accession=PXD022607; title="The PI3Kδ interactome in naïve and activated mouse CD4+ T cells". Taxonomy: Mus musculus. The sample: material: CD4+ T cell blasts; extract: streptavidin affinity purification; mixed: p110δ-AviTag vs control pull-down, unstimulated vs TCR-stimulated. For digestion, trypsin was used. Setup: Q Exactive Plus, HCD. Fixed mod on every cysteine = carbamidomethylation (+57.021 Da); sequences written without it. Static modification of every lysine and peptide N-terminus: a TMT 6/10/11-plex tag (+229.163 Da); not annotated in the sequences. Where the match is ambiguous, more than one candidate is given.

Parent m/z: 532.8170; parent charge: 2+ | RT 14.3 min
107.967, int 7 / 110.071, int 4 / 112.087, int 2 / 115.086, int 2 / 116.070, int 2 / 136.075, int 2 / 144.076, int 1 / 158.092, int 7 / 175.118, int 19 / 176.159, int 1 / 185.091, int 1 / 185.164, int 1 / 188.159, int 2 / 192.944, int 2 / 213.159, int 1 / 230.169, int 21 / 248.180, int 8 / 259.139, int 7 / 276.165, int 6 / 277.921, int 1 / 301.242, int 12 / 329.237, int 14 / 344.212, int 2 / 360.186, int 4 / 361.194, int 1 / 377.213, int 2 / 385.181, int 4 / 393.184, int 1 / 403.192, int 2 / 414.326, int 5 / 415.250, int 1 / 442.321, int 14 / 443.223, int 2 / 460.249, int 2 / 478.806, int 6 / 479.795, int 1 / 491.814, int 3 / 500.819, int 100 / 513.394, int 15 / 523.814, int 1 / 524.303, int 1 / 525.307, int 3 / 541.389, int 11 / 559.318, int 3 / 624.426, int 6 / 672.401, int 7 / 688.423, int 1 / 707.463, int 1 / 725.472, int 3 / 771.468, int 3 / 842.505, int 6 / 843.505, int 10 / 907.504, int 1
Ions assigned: 112.087: imm R-NH3, 158.092: y1-NH3, 175.118: y1, 230.169: whole tag, 259.139: y2-NH3, 276.165: y2, 301.242: a1, 329.237: b1, 360.186: y3-NH3, 377.213: y3, 414.326: a2, 442.321: b2, 460.249: y4-CH4SO, 500.819: prec-CH4SO++, 513.394: a3, 523.814: prec-H2O++, 524.303: prec-NH3++, 541.389: b3, 559.318: y5-CH4SO, 624.426: b4-CH4SO, 672.401: y6-CH4SO, 688.423: b4, 725.472: b5-CH4SO
Candidates, best first:
1. VIVM[+15.9949]TTR: high
PTMs: oxidation on M4
Monoisotopic mass: 1063.6263 Da
Precursor error: -6.4 ppm
Share of listed intensity explained: 76%
Backbone bonds with an ion: 6 of 6
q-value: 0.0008